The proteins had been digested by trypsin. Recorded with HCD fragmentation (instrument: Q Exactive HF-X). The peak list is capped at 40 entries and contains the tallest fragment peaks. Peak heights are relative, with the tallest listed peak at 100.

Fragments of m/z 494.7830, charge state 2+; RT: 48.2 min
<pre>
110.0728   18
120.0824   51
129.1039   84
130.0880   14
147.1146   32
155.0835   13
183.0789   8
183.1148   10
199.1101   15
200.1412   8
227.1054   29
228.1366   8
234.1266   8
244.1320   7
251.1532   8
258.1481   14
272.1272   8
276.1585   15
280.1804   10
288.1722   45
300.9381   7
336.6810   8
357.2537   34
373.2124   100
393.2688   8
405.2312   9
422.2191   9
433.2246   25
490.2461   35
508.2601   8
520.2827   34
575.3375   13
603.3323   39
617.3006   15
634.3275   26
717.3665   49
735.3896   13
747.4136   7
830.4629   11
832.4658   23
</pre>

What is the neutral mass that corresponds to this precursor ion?
In daltons, 987.551, from (m/z − 1.00728) × 2.

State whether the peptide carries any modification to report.
Yes, namely carbamidomethylation on the N-terminus.

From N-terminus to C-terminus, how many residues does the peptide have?
It contains 8 residues.

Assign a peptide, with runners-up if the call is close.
{"(cam)-VDFNVPIK": "probable"}

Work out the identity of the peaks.
120.0824 Imm-F, 129.1039 a1, 130.0880 y1-NH3, 147.1146 y1, 244.1320 a2, 272.1272 b2, 357.2537 y3, 832.4658 y7

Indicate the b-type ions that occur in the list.
b2.